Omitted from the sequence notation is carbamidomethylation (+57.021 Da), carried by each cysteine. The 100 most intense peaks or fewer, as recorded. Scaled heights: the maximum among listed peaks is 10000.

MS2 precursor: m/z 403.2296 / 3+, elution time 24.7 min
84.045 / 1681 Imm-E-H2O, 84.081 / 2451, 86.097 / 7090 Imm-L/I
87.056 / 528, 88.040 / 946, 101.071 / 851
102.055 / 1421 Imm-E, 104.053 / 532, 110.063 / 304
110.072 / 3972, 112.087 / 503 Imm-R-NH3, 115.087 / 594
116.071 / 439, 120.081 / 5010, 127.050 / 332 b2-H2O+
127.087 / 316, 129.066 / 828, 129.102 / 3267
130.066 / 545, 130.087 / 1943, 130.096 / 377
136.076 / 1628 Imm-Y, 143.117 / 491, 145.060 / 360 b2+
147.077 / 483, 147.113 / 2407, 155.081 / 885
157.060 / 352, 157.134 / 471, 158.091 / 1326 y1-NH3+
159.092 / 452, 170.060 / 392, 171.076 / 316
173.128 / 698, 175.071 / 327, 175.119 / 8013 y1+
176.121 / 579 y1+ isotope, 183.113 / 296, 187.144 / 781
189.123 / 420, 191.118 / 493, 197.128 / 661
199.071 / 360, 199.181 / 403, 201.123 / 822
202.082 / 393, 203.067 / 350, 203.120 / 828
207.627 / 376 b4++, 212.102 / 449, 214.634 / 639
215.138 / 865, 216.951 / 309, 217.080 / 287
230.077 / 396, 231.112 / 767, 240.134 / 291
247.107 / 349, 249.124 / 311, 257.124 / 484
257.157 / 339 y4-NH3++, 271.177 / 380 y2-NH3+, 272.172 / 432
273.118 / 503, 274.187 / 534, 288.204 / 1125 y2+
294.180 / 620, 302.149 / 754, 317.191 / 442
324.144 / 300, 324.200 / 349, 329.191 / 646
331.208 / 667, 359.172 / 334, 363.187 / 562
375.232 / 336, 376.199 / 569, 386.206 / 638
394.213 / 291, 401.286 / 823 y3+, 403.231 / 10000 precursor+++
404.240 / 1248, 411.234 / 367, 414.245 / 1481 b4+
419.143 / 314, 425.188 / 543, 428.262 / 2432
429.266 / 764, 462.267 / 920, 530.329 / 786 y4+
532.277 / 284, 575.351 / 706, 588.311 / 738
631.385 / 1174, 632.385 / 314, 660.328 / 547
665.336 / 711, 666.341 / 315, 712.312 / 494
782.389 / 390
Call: SGRIYTEIIR (very high, 99%)
PTMs: none | Elemental formula: C53H90N16O16 | Calculated monoisotopic mass: 1206.6721 Da | Share of listed intensity explained: 38% | Bonds covered: 6 of 9 | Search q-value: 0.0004 | Species: Homo sapiens | Observed mass: 1206.667 Da

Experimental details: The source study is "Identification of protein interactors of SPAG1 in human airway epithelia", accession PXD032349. Species sampled: Homo sapiens. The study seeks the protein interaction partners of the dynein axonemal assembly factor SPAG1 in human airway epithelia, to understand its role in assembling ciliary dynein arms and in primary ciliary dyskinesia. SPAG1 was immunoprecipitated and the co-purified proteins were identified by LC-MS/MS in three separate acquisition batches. The protease here was trypsin. Instrument used: Q Exactive HF. Fragmentation used: HCD.